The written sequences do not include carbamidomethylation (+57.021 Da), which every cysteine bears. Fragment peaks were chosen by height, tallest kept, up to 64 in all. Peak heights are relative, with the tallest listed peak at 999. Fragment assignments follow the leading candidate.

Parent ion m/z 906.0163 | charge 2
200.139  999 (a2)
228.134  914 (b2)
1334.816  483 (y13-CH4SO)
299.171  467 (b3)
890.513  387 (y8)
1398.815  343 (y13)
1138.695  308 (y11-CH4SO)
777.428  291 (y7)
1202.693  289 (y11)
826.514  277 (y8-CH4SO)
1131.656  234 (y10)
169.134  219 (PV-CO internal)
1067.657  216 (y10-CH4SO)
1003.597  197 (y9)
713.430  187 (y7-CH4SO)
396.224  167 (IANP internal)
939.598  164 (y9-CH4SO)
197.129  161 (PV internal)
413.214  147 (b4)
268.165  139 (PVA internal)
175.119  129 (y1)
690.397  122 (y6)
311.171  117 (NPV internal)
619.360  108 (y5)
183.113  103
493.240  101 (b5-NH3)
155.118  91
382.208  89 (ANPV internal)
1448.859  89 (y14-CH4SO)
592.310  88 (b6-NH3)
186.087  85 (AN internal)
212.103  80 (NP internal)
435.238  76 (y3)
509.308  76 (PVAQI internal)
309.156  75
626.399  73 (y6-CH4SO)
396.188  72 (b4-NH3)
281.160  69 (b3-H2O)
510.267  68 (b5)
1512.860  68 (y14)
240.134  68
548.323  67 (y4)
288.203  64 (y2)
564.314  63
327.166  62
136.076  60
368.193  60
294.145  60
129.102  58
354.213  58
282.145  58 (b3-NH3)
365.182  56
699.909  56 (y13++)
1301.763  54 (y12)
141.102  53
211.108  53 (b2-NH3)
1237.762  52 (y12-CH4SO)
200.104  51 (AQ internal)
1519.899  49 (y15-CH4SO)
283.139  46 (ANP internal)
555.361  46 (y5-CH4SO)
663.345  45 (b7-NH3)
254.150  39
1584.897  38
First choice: NIANPVAQILSAALM(+15.99)LR
Estimated confidence: 99%
Mods: oxidation on M15; Explained intensity: 90%; Cleavages seen: 15 of 16; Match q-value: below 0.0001; Source protein: 3-isopropylmalate dehydrogenase (leuB, B6ELJ9); Location: 295-311; Protein's organism: Aliivibrio salmonicida; Precursor neutral mass: 1810.018 Da; Stretches of unproven order: N1-I2

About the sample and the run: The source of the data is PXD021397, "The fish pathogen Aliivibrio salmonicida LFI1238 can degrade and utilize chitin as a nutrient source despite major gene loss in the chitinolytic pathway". The sample comes from Aliivibrio salmonicida LFI1238. Enzyme: trypsin. Acquired on Q Exactive with HCD.